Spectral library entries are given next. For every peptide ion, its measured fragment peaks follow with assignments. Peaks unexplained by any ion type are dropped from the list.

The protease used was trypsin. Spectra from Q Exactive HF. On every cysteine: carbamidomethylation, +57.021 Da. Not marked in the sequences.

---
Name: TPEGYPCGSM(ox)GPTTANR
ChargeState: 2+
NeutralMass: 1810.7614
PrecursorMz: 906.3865
m_z: [136.076, 171.112, 175.119, 199.107, 227.101, 258.091, 284.122, 310.138, 360.196, 385.170, 461.244, 520.240, 530.225, 548.231, 600.772, 632.774, 659.346, 716.362, 1007.466, 1103.485, 1200.537, 1264.539, 1420.631, 1484.609]
I: [8, 15, 17, 22, 18, 5, 18, 7, 6, 21, 8, 41, 8, 9, 14, 39, 5, 8, 8, 5, 100, 59, 5, 6]
ann: ["imm Y", "a2", "y1", "b2", "int(PE)", "int(PC)", "int(PEG)", "b3-H2O", "y3", "b4", "y4", "a5", "b5-H2O", "b5", "y12-CH4SO²⁺", "y12²⁺", "y6", "y7", "y10", "y11-CH4SO", "y12-CH4SO", "y12", "y14-CH4SO", "y14"]
P(correct): 99%

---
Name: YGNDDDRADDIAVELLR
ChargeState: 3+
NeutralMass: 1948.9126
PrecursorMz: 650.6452
m_z: [136.076, 175.119, 193.097, 201.123, 221.092, 229.118, 271.176, 401.286, 530.329, 569.209, 629.397, 635.859, 693.370, 700.434, 750.886, 808.399, 813.523, 856.908, 865.420, 885.421, 893.930, 928.542, 1120.383, 1137.406]
I: [100, 20, 7, 18, 14, 19, 6, 13, 23, 5, 27, 9, 20, 32, 11, 8, 13, 4, 16, 9, 41, 7, 8, 19]
ann: ["imm Y", "y1", "a2", "int(DI-CO)", "b2", "int(DI)", "y2-NH3", "y3", "y4", "b10²⁺", "y5", "y11²⁺", "y12²⁺", "y6", "y13²⁺", "y14²⁺", "y7", "y15-NH3²⁺", "y15²⁺", "y16-NH3²⁺", "y16²⁺", "y8", "b10-NH3", "b10"]
P(correct): 99%

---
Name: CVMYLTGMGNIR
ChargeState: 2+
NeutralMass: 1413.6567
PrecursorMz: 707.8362
m_z: [104.053, 133.043, 136.075, 175.119, 200.139, 228.134, 232.111, 260.106, 391.146, 647.327, 748.376, 861.458, 1024.525, 1155.563]
I: [14, 13, 44, 29, 28, 12, 100, 67, 29, 27, 41, 39, 29, 41]
ann: ["imm M", "a1", "imm Y", "y1", "int(NI-CO)", "int(NI)", "a2", "b2", "b3", "y6", "y7", "y8", "y9", "y10"]
P(correct): 99%

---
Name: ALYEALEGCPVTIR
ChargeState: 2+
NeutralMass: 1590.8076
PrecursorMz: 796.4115
m_z: [136.076, 157.133, 175.119, 185.128, 201.087, 243.132, 249.160, 265.118, 277.154, 288.202, 293.113, 296.160, 298.177, 314.170, 348.191, 364.150, 389.250, 406.197, 449.239, 477.234, 520.277, 548.270, 568.346, 585.370, 745.400, 802.422, 913.455, 931.464, 1044.548, 1115.586, 1226.620, 1244.629, 1407.691]
I: [94, 25, 25, 26, 8, 5, 8, 14, 8, 7, 39, 4, 4, 10, 16, 37, 14, 5, 6, 14, 6, 11, 6, 39, 16, 100, 7, 73, 56, 52, 5, 24, 9]
ann: ["imm Y", "a2", "y1", "b2", "int(EA)", "int(LE)", "int(LY-CO)", "int(YE-CO)", "int(LY)", "y2", "int(YE)", "int(EAL-H2O)", "int(PVT)", "int(EAL)", "b3", "int(YEA)", "y3", "int(LYE)", "a4", "b4", "a5", "b5", "y5-NH3", "y5", "y6", "y7", "y8-H2O", "y8", "y9", "y10", "y11-H2O", "y11", "y12"]
P(correct): 99%